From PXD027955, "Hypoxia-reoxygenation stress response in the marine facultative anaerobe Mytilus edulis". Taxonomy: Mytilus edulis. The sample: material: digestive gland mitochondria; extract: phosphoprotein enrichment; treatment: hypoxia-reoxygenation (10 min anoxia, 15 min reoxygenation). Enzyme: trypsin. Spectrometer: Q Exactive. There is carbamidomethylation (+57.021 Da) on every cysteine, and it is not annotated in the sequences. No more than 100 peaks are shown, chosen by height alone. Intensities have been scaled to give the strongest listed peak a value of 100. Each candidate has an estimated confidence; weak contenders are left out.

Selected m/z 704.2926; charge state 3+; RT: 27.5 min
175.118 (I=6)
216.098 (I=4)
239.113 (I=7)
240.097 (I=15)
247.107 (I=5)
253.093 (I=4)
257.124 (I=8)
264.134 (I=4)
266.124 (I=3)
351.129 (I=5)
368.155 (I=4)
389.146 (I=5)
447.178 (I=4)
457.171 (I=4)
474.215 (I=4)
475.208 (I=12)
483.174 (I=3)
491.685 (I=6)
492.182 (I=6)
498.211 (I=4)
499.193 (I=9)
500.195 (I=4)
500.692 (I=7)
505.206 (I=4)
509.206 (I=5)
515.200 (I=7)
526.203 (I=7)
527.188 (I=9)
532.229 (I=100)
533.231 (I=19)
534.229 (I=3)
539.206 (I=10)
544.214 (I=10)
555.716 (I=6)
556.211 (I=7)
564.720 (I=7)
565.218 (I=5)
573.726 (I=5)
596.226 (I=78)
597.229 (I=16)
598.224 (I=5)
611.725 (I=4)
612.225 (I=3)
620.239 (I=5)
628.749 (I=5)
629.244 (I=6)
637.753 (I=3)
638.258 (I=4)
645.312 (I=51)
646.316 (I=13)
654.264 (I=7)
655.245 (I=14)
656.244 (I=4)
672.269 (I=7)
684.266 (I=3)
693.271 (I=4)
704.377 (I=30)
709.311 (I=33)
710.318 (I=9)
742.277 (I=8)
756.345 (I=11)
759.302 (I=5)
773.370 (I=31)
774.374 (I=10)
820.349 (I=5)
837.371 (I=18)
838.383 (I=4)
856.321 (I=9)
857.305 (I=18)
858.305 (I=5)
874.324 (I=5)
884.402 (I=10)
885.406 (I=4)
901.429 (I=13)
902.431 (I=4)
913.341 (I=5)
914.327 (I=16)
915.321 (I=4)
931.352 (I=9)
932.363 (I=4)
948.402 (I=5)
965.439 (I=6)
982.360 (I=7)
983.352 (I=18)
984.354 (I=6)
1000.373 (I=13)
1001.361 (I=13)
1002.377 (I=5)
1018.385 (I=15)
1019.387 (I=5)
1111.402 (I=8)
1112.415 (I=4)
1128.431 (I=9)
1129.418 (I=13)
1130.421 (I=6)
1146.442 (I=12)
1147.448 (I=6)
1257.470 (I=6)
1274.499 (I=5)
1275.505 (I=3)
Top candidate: QYDHQSDGSQQQIGGCM[Oxidation]R (firm, 99%)
Precursor error: -1.6 ppm
Neutral mass: 2109.856 Da
Order taken from the database: Q1-H4, G15-M17
Labelled peaks: 175.118 [y1] | 216.098 [internal-QS] | 253.093 [internal-DH] | 257.124 [internal-QQ] | 264.134 [a2] | 266.124 [internal-HQ] | 389.146 [b3-H2O] | 457.171 [b8-H2O++] | 475.208 [y4-CH4SO] | 500.692 [b9-H2O++] | 526.203 [b4-H2O] | 527.188 [b4-NH3] | 532.229 [y5-CH4SO] | 533.231 [y5-CH4SO 13C] | 534.229 [y5-CH4SO 13C2] | 539.206 [y4] | 544.214 [b4] | 564.720 [b10-H2O++] | 565.218 [b10-H2O++ 13C] | 573.726 [b10++] | 596.226 [y5] | 597.229 [y5 13C] | 628.749 [b11-H2O++] | 629.244 [b11-NH3++] | 637.753 [b11++] | 638.258 [b11++ 13C] | 645.312 [y6-CH4SO] | 646.316 [y6-CH4SO 13C] | 654.264 [b5-H2O] | 655.245 [b5-NH3] | 656.244 [b5-NH3 13C] | 672.269 [b5] | 693.271 [b12-NH3++] | 709.311 [y6] | 710.318 [y6 13C] | 742.277 [b6-NH3] | 759.302 [b6] | 773.370 [y7-CH4SO] | 774.374 [y7-CH4SO 13C] | 820.349 [y7-NH3] | 837.371 [y7] | 856.321 [b7-H2O] | 857.305 [b7-NH3] | 858.305 [b7-NH3 13C] | 874.324 [b7] | 901.429 [y8-CH4SO] | 902.431 [y8-CH4SO 13C] | 913.341 [b8-H2O] | 914.327 [b8-NH3] | 931.352 [b8] | 932.363 [b8 13C] | 948.402 [y8-NH3] | 1000.373 [b9-H2O] | 1001.361 [b9-NH3] | 1018.385 [b9] | 1019.387 [b9 13C] | 1128.431 [b10-H2O] | 1129.418 [b10-NH3] | 1130.421 [b10-NH3 13C] | 1146.442 [b10] | 1147.448 [b10 13C] | 1257.470 [b11-NH3] | 1274.499 [b11] | 1275.505 [b11 13C]